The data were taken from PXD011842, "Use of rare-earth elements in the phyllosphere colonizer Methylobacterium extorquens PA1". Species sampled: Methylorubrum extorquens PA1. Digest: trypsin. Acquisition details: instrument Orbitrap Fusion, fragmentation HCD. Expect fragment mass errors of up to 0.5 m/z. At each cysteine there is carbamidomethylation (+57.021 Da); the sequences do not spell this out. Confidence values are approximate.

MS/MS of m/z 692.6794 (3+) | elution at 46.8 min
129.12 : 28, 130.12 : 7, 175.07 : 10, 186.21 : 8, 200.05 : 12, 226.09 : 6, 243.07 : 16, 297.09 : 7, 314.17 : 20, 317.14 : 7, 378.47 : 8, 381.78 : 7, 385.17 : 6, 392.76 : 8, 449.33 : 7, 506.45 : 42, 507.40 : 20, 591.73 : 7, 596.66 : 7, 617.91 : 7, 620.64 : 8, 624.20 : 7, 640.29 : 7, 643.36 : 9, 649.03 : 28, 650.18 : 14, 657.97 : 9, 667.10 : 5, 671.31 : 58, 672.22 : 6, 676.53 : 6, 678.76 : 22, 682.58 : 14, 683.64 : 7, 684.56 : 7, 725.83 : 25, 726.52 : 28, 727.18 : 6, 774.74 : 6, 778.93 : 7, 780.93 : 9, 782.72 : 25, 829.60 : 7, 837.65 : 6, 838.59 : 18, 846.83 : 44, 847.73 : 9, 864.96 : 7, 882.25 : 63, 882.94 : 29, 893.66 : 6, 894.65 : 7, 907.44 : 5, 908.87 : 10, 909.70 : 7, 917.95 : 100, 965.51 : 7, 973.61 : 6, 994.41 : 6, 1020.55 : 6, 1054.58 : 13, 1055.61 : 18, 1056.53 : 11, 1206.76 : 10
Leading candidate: [+43.0058]-AQAAQISGDRDAAEQAFKR
Reliability: moderate
Observed mass: 2075.016 Da
Fragment assignments: 175.07 -> y1 | 243.07 -> b2 | 297.09 -> b3-NH3 | 314.17 -> b3 | 385.17 -> b4 | 682.58 -> y12++ | 725.83 -> y13++ | 782.72 -> y14++ | 846.83 -> y15++ | 882.25 -> y16++ | 908.87 -> y17-NH3++ or y17-H2O++ | 917.95 -> y17++